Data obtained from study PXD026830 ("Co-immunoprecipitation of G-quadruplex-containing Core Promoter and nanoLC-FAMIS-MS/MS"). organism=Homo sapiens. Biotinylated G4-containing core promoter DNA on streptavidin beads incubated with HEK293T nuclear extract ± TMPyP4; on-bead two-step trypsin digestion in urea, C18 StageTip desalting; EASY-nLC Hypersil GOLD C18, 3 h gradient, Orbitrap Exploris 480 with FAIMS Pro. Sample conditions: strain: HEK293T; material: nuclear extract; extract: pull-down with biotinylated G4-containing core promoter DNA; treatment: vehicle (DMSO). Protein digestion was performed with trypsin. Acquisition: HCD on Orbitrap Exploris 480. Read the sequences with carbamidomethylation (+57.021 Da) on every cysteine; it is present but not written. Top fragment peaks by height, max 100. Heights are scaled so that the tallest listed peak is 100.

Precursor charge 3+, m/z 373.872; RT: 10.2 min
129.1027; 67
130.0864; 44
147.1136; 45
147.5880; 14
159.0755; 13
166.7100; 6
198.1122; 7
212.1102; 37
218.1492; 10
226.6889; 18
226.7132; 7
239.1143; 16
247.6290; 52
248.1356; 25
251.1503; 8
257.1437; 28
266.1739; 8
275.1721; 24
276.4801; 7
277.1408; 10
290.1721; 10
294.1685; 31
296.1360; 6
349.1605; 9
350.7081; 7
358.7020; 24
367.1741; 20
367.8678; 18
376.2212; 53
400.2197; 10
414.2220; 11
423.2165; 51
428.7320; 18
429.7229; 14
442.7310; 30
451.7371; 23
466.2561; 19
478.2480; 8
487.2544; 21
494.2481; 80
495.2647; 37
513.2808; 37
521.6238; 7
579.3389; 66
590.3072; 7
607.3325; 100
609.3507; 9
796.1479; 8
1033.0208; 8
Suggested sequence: RHEAIHTGAK
Reliability: firm, 99%
Modified residues: none
Elemental formula: C47H78N18O14
Monoisotopic mass: 1118.5945 Da
Intensity explained: 86%
Bonds covered: 8 of 9
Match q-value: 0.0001
Species: Homo sapiens
Assignments: 607.3325 = b5, 494.2481 = b4, 129.1027 = y1-H2O, 579.3389 = a5, 376.2212 = y4, 247.6290 = b4 2+, 423.2165 = b3, 147.1136 = y1, 130.0864 = y1-NH3, 495.2647 = y5-H2O, 513.2808 = y5, 212.1102 = b3 2+, 294.1685 = b2, 442.7310 = b8-H2O 2+, 257.1437 = y5 2+, 248.1356 = y5-H2O 2+, 275.1721 = y3, 451.7371 = b8 2+, 487.2544 = b9 2+, 367.1741 = int. HTGA, 466.2561 = a4, 367.8678 = parent-H2O 3+, 239.1143 = b4-NH3 2+, 147.5880 = b2 2+, 159.0755 = int. TG, 414.2220 = b7-H2O 2+, 218.1492 = y2, 277.1408 = b2-NH3, 266.1739 = a2, 251.1503 = int. IH, 478.2480 = b9-H2O 2+, 590.3072 = b5-NH3, 296.1360 = int. HTG